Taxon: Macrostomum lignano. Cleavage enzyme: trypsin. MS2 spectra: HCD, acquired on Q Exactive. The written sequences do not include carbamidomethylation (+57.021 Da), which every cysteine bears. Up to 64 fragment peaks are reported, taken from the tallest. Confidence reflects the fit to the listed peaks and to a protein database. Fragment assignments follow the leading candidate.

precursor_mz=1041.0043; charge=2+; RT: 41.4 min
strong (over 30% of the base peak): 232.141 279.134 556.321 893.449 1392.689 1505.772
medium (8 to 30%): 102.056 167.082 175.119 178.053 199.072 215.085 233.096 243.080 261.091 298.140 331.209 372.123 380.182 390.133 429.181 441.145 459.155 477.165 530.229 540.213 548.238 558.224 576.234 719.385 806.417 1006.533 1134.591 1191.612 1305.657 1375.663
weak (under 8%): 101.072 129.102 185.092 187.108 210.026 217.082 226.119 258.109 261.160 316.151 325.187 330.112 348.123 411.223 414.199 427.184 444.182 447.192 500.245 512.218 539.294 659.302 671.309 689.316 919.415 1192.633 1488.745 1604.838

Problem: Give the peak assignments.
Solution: 101.07 immonium Q, 102.06 a1, 175.12 y1, 187.11 int(SV), 199.07 int(ES-18), 217.08 int(ES), 226.12 int(PQ), 232.14 y2, 233.10 a2, 243.08 b2-18, 261.09 b2, 298.14 int(ESV-18), 316.15 int(ESV), 325.19 int(PQV), 330.11 int(MES-18), 331.21 y3, 348.12 int(MES), 372.12 b3-18, 390.13 b3, 447.19 int(MESV), 459.16 b4-18, 477.17 b4, 539.29 y5-17, 548.24 a5, 556.32 y5, 558.22 b5-18, 576.23 b5, 671.31 b6-18, 689.32 b6, 719.39 y6, 806.42 y7, 893.45 y8, 1006.53 y9, 1134.59 y10, 1191.61 y11, 1305.66 y12, 1375.66 y13-17, 1392.69 y13, 1488.75 y14-17, 1505.77 y14, 1604.84 y15

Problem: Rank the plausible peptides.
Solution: EMESVISNGQLSSYPQVGR [99%]